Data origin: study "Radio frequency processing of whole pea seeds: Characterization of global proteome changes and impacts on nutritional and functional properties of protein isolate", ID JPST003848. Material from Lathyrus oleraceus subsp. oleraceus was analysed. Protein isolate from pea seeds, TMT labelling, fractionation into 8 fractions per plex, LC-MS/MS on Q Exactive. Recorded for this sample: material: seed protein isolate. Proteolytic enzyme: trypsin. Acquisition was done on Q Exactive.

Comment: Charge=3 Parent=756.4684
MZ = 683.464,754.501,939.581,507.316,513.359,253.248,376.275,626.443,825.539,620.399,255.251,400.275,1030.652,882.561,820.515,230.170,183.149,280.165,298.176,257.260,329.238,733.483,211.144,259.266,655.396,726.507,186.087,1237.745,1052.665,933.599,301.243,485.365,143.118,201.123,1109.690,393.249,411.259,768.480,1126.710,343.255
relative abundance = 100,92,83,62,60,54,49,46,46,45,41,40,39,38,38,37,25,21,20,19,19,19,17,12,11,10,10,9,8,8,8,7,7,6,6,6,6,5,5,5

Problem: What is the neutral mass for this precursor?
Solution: 2266.383 Da, calculated as (m/z − 1.00728) × 3.

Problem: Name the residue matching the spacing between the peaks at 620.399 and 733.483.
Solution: Peak-to-peak difference 113.084; matches leucine or isoleucine (L/I), residue mass 113.084.

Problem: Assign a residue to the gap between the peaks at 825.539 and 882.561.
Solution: The spacing comes out at 57.022. That corresponds to glycine (G), residue mass 57.021.

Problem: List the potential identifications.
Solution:
- (+229.16)-VAILGAAGGIGQPLSLLMK(+229.16) | confident, 99%

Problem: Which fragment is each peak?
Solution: 183.149 = int(PL-CO); 186.087 = int(GQ); 201.123 = int(LS); 211.144 = int(PL); 230.170 = tag ion; 280.165 = int(PLS-H2O); 298.176 = int(PLS); 301.243 = a1; 329.238 = b1; 376.275 = y1; 400.275 = b2; 411.259 = int(PLSL); 485.365 = a3; 507.316 = y2; 513.359 = b3; 620.399 = y3; 626.443 = b4; 683.464 = b5; 726.507 = a6; 733.483 = y4; 754.501 = b6; 820.515 = y5; 825.539 = b7; 882.561 = b8; 933.599 = y6; 939.581 = b9; 1030.652 = y7; 1052.665 = b10; 1109.690 = b11; 1237.745 = b12

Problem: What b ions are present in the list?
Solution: b1, b2, b3, b4, b5, b6, b7, b8, b9, b10, b11 and b12.